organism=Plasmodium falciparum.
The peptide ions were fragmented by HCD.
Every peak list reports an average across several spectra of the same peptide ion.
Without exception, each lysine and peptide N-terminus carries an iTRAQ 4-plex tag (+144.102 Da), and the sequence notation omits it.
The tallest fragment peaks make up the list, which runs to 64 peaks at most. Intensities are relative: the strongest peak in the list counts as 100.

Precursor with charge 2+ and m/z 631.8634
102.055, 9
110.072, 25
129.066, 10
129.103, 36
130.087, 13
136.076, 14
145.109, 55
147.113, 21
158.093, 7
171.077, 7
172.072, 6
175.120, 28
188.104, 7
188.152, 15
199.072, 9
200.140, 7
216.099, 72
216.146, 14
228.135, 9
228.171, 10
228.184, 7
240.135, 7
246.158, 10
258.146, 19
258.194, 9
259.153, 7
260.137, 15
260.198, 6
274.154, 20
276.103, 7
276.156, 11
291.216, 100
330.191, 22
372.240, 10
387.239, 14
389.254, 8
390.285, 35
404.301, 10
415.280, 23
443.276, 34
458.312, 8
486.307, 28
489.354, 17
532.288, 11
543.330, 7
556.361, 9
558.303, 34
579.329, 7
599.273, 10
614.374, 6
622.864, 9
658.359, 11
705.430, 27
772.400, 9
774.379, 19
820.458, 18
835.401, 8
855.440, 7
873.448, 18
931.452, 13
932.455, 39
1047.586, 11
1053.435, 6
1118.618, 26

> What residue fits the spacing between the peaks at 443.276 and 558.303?
The spacing of 115.027 matches aspartate (D), whose residue mass is 115.027.

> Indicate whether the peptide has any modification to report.
No.

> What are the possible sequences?
ANLDSEVVK, probability 99%

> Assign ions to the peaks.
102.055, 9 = imm(E)
110.072, 25 = n/a
129.066, 10 = n/a
129.103, 36 = n/a
130.087, 13 = n/a
136.076, 14 = n/a
145.109, 55 = tag ion
147.113, 21 = n/a
158.093, 7 = n/a
171.077, 7 = n/a
172.072, 6 = n/a
175.120, 28 = n/a
188.104, 7 = n/a
188.152, 15 = a1
199.072, 9 = n/a
200.140, 7 = n/a
216.099, 72 = n/a
216.146, 14 = b1
228.135, 9 = n/a
228.171, 10 = n/a
228.184, 7 = n/a
240.135, 7 = n/a
246.158, 10 = n/a
258.146, 19 = n/a
258.194, 9 = n/a
259.153, 7 = n/a
260.137, 15 = n/a
260.198, 6 = n/a
274.154, 20 = n/a
276.103, 7 = n/a
276.156, 11 = n/a
291.216, 100 = y1
330.191, 22 = b2
372.240, 10 = n/a
387.239, 14 = n/a
389.254, 8 = n/a
390.285, 35 = y2
404.301, 10 = n/a
415.280, 23 = a3
443.276, 34 = b3
458.312, 8 = n/a
486.307, 28 = n/a
489.354, 17 = y3
532.288, 11 = n/a
543.330, 7 = n/a
556.361, 9 = n/a
558.303, 34 = b4
579.329, 7 = n/a
599.273, 10 = n/a
614.374, 6 = n/a
622.864, 9 = precursor-18^2
658.359, 11 = n/a
705.430, 27 = y5
772.400, 9 = n/a
774.379, 19 = b6
820.458, 18 = y6
835.401, 8 = n/a
855.440, 7 = b7-18
873.448, 18 = b7
931.452, 13 = n/a
932.455, 39 = n/a
1047.586, 11 = y8
1053.435, 6 = n/a
1118.618, 26 = n/a

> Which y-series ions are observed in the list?
y1, y2, y3, y5, y6 and y8.

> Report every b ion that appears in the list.
b1, b2, b3, b4, b6 and b7.

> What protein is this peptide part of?
Reticulocyte-binding protein homolog 2a (RH2a, Q8IDX6), residues 491 to 499; it is shared, with other genes numbering 1.